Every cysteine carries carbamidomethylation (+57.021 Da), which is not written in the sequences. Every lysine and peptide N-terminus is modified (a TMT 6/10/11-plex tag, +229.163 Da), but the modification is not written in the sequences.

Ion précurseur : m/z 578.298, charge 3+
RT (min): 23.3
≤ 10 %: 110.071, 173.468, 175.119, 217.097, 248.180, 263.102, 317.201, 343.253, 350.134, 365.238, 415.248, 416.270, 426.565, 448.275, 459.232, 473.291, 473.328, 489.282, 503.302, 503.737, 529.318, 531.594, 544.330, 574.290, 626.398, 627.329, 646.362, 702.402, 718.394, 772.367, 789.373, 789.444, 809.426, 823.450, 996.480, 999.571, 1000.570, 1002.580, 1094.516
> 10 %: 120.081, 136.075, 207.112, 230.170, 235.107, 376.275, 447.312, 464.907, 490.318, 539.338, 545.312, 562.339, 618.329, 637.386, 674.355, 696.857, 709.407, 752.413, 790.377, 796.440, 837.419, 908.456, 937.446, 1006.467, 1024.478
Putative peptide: SVSN(+0.98)GDFSFDAK - 99%
PTMs: deamidation on N4 | Monoisotopic mass: 1731.8721 Da | Explained intensity: 61% | Bond coverage: 10 of 11 | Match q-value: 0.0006 | Measured neutral mass: 1731.872 Da | Order not shown by the fragments: G5-D6
Peaks accounted for: immonium F = 120.081, internal-FS-CO = 207.112, internal-FS-H2O = 217.097, intact tag = 230.170, internal-FS = 235.107, internal-DF = 263.102, b1 = 317.201, internal-DFS = 350.134, y1 = 376.275, b2 = 416.270, y2 = 447.312, b3 = 503.302, y3-H2O = 544.330, y3-NH3 = 545.312, y3 = 562.339, b4 = 618.329, y4 = 709.407, b6-H2O = 772.367, b6 = 790.377, y5 = 796.440, b7 = 937.446, a8 = 996.480, b8-H2O = 1006.467, b8 = 1024.478

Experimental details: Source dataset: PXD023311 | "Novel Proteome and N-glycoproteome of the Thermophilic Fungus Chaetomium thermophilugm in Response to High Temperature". The sample is from Thermochaetoides thermophila. Experimental condition: strain: CGMCC 3.17990; material: mycelium; medium: CCM medium; time: 3 days growth; temperature: 30, 50 and 55 °C mixed in one TMT set; fraction: 10. The peptides come from proteins digested with trypsin. Mass spectrometer: Q Exactive Plus. Fragmentation method: HCD.